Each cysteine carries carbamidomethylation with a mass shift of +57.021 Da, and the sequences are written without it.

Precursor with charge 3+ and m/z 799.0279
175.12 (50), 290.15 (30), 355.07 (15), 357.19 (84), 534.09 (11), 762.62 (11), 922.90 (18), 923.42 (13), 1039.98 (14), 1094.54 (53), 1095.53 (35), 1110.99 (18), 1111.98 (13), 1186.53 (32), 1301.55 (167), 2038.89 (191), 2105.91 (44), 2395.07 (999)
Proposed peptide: AERPPPPAYDDRYNGYGGEDR
Chance of being right: 90%
Lower-ranked matches: nothing close
Formula: C103H147N31O36; Calculated monoisotopic mass: 2394.0625 Da; Precursor mass error: -0.3 ppm; Cleavages seen: 6 of 20; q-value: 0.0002; Species: Trichoplusia ni; Neutral mass: 2394.062 Da; Residues whose order the peaks leave open: A1-R3, P6-D10, R12-E19
Identified fragments:
  175.12 y1
  290.15 y2
  1186.53 y10
  1301.55 y11
  922.90 y16²⁺
  2038.89 y18
  357.19 b3
  1094.54 b10
  2105.91 b19
  1110.99 b20²⁺
  923.42 b16-NH3²⁺
  2395.07 parent

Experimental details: The study's record names Spodoptera frugiperda and Trichoplusia ni. Experimental condition: strain: High Five; material: cells; extract: tryptic peptides, high pH reversed-phase prefractionated; method: MaxQuant Andromeda peak list, HCD FTMS. Peptides were produced with trypsin as the protease. Fragments with a clear isotope pattern were recalculated as singly charged ions.